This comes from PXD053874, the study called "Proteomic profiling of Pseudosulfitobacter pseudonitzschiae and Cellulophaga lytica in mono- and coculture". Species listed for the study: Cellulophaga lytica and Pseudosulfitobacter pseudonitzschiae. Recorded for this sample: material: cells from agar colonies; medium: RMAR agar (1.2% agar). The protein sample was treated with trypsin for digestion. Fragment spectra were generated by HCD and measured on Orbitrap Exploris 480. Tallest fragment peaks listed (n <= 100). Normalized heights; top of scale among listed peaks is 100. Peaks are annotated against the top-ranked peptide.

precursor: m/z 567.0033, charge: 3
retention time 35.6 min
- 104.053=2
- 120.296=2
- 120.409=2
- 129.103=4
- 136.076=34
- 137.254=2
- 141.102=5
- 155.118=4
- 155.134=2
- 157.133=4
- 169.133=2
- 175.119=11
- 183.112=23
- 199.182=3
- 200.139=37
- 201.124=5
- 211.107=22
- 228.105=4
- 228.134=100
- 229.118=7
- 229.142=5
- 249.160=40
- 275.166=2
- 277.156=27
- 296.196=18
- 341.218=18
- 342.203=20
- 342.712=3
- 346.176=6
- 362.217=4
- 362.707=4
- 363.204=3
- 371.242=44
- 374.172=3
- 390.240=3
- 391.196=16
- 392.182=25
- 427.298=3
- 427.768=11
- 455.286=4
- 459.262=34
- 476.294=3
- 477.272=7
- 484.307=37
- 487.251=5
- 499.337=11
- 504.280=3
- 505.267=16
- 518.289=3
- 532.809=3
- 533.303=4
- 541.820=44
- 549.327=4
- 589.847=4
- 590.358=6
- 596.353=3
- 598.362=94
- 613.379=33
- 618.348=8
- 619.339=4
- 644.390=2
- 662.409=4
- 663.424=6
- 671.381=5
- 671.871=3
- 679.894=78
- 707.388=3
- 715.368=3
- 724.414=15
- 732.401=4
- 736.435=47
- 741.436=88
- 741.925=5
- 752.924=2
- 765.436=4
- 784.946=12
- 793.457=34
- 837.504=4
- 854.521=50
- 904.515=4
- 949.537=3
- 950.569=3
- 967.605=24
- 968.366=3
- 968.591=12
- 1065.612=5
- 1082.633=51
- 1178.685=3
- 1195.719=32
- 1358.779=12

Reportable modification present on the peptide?
No, none to report.

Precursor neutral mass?
Using (m/z − 1.00728) × 3, the mass is 1697.988 Da.

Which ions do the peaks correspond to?
175.119 (y1 +R), 371.242 (y3 +PV), 499.337 (y4 +K), 613.379 (y5 +N), 741.436 (y6 +Q), 854.521 (y7 +I), 427.768 (y7++), 967.605 (y8 +L), 484.307 (y8++), 1082.633 (y9 +D), 541.820 (y9++), 1195.719 (y10 +L), 598.362 (y10++), 1358.779 (y11 +Y), 679.894 (y11++), 736.435 (y12++ +L), 793.457 (y13++ +N), 228.134 (b2 +IN), 341.218 (b3 +L), 504.280 (b4 +Y), 596.353 (y5-NH3), 724.414 (y6-NH3), 362.707 (y6-NH3++), 1065.612 (y9-NH3), 532.809 (y9-H2O++), 533.303 (y9-NH3++), 1178.685 (y10-NH3), 589.847 (y10-NH3++), 671.381 (y11-NH3++), 784.946 (y13-NH3++), 211.107 (b2-NH3), 487.251 (b4-NH3), 715.368 (b6-NH3), 200.139 (a2), 201.124 (internal LD-CO), 229.118 (internal LD), 249.160 (internal LY-CO), 277.156 (internal LY), 342.203 (internal LDL), 390.240 (internal LYL), 391.196 (internal NLY), 392.182 (internal YLD), 455.286 (internal LDLI), 505.267 (internal LYLD), 136.076 (immonium Y)

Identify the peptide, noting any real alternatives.
INLYLDLIQNKPVR [0.99]